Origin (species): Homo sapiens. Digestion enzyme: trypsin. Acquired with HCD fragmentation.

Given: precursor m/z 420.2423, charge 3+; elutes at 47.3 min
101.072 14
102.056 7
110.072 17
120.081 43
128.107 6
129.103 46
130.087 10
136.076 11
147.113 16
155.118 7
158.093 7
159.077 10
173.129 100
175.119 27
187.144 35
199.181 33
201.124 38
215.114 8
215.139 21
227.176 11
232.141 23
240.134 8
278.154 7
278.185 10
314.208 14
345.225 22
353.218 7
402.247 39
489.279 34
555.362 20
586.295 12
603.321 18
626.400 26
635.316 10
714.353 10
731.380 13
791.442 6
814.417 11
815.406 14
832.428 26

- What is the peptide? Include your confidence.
  TVLITGANSGLGR
Probability: 0.99

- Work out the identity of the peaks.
  158.093,y1-17
159.077,int. TG
173.129,a2
175.119,y1
187.144,int. IT-28
199.181,int. LI-28
201.124,b2
215.114,y2-17
215.139,int. IT
227.176,int. LI
232.141,y2
314.208,b3
345.225,y3
402.247,y4
489.279,y5
586.295,y6-17
603.321,y6
714.353,y8-17
731.380,y8
814.417,y9-18
815.406,y9-17
832.428,y9

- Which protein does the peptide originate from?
  Retinol dehydrogenase 14 (RDH14, Q9HBH5), residues 45 to 57.